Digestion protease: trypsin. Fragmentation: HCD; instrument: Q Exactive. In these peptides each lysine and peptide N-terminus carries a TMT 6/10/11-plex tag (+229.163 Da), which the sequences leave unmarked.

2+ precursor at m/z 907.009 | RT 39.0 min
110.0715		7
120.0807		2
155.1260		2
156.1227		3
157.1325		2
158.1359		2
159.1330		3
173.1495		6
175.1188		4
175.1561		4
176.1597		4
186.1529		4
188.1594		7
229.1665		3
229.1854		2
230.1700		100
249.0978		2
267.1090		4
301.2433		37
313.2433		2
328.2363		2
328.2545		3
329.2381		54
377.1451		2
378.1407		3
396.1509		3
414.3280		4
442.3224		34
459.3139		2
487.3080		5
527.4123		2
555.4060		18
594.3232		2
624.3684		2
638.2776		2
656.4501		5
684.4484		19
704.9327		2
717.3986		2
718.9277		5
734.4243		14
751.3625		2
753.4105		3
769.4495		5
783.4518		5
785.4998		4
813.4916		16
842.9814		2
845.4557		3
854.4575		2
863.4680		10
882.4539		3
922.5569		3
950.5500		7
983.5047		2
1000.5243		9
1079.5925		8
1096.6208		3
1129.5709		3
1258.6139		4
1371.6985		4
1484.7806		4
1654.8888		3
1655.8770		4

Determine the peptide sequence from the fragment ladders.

From precursor m/z 907.009 and charge 2+, the neutral mass comes to 1812.003 Da.

Take water plus a proton (19.018) as the start and read the y series from the C-terminus:
y? 734.4243: +715.4065 = a gap that this step does not resolve
y? 863.4680: +129.0437 = E
y? 1000.5243: +137.0563 = H
y? 1129.5709: +129.0466 = E
y? 1258.6139: +129.0430 = E
y? 1371.6985: +113.0846 = L/I
y? 1484.7806: +113.0821 = L/I
MH+ exceeds the last y ion by 328.23, corresponding to V with the terminal +229.16

b series, reading in from the N-terminus, initial value a proton (1.007):
b1 329.2381: +328.2308 = V with the terminal +229.16
b2 442.3224: +113.0843 = L/I
b3 555.4060: +113.0836 = L/I
b4 684.4484: +129.0424 = E
b5 813.4916: +129.0432 = E
b6 950.5500: +137.0584 = H
b7 1079.5925: +129.0425 = E
Delta mass, final b ion to full peptide (MH+ minus water): 715.41 = a gap that this step does not resolve

The steps fix VLLEEHE[715.4065], where a mass stands for residues that they leave open. I and L are not distinguished.

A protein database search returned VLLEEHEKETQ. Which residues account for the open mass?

715.4065 Da is K[TMT6plex]ETQ, whose residues add up to 715.407.
Its calculated mass is 1812.003 Da, and the precursor gives 1812.003.

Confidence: 99%
Fragment ions: 734.4243 y4, 863.4680 y5, 1000.5243 y6, 1129.5709 y7, 1258.6139 y8, 1371.6985 y9, 1484.7806 y10, 329.2381 b1, 442.3224 b2, 555.4060 b3, 684.4484 b4, 813.4916 b5, 950.5500 b6, 1079.5925 b7, 718.9277 b8^2, 783.4518 b9^2, 717.3986 y4-17, 845.4557 y5-18, 983.5047 y6-17, 301.2433 a1, 414.3280 a2, 527.4123 a3, 656.4501 a4, 785.4998 a5, 922.5569 a6, 249.0978 internal EH-18, 267.1090 internal EH, 378.1407 internal EEH-18, 396.1509 internal EEH, 459.3139 internal EK-28, 487.3080 internal EK, 624.3684 internal HEK, 753.4105 internal EHEK, 110.0715 imm. H, 230.1700 tag ion